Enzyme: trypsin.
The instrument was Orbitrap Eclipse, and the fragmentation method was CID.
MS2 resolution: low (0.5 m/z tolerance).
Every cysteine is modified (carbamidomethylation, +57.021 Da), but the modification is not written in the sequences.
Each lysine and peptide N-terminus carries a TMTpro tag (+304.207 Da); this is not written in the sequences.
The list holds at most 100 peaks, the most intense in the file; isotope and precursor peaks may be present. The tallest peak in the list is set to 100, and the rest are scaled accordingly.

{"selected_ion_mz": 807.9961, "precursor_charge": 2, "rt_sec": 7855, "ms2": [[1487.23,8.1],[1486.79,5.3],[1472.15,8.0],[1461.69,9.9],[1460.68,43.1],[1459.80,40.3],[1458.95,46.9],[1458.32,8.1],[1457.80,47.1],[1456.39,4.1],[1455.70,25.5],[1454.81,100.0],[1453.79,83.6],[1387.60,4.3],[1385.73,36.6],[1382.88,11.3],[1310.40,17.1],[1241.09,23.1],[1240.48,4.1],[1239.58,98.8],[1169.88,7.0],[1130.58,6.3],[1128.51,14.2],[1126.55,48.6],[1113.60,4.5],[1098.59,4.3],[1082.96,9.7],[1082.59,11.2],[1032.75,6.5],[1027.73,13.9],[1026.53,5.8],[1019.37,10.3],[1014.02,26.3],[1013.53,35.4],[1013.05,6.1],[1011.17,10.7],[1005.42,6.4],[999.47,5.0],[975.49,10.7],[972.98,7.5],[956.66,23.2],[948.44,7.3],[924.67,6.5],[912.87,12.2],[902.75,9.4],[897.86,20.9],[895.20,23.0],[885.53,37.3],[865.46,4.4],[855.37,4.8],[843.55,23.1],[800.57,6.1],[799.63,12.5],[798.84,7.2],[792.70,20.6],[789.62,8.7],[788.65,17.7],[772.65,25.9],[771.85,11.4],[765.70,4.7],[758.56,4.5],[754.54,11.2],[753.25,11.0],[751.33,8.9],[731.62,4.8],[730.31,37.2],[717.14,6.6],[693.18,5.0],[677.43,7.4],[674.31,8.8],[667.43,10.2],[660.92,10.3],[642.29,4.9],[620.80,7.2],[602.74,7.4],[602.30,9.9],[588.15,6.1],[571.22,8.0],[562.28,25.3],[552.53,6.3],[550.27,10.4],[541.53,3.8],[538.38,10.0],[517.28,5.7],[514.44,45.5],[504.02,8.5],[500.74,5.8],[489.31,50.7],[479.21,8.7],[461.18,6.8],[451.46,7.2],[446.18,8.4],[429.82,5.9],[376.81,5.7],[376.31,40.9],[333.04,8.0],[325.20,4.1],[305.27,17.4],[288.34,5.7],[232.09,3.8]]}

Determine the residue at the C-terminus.
Arginine, i.e. R.

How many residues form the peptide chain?
13 amino acid residues.

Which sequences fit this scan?
ALIQILAAAAAER, 99%

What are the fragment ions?
376.31 (b1), 446.18 (y4), 489.31 (b2), 517.28 (y5), 571.22 (y6-NH3), 602.30 (b3), 642.29 (y7-NH3), 730.31 (b4), 772.65 (y8), 843.55 (b5), 885.53 (y9), 956.66 (b6), 1013.53 (y10), 1027.73 (b7), 1098.59 (b8), 1126.55 (y11), 1169.88 (b9), 1239.58 (y12), 1240.48 (y12 13C)

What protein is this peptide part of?
Poly(ADP-ribose) glycohydrolase (Parg, O88622), residues 876 to 888.

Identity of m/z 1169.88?
m/z 1169.88 is due to b9, that is, the first 9 residues (ALIQILAAA), charge 1+.

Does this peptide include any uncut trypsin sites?
The peptide contains none.

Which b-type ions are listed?
b1, b2, b3, b4, b5, b6, b7, b8 and b9.